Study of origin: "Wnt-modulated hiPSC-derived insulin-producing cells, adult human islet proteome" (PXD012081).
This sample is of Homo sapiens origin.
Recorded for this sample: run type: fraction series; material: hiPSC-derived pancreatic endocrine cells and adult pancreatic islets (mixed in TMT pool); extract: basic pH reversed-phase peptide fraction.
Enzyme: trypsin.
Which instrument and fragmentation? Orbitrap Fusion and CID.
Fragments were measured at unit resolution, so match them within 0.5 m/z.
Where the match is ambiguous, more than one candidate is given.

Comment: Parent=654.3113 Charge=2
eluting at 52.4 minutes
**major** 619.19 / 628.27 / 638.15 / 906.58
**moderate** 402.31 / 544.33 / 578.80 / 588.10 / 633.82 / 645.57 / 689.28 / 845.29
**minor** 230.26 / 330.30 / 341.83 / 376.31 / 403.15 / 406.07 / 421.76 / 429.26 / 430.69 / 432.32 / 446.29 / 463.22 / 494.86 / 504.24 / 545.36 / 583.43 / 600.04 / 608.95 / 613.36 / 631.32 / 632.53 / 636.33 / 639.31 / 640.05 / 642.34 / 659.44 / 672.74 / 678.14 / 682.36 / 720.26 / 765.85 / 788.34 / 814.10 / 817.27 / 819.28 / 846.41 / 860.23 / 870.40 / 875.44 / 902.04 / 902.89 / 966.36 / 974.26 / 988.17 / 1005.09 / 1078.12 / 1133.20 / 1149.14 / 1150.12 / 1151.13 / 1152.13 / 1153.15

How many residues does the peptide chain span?
Number of residues: 8.

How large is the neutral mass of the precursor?
Taking the proton mass 1.00728 off the m/z and then multiplying by 2 gives 1306.608 Da.

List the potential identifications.
[TMT6plex]-GDWAWC[Carbamidomethyl]QR - confident, 99%

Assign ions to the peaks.
906.58	y6+
402.31	b2+
645.57	p-H2O++
588.10	b3+
845.29	b5+
659.44	b4+
846.41	b5+ M+1
720.26	y5+
463.22	y3+
403.15	b2+ M+1
446.29	y3-NH3+

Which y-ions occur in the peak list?
y3, y5 and y6.

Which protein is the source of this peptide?
Palmitoyltransferase ZDHHC4 (ZDHHC4, Q9NPG8), residues 293 to 300.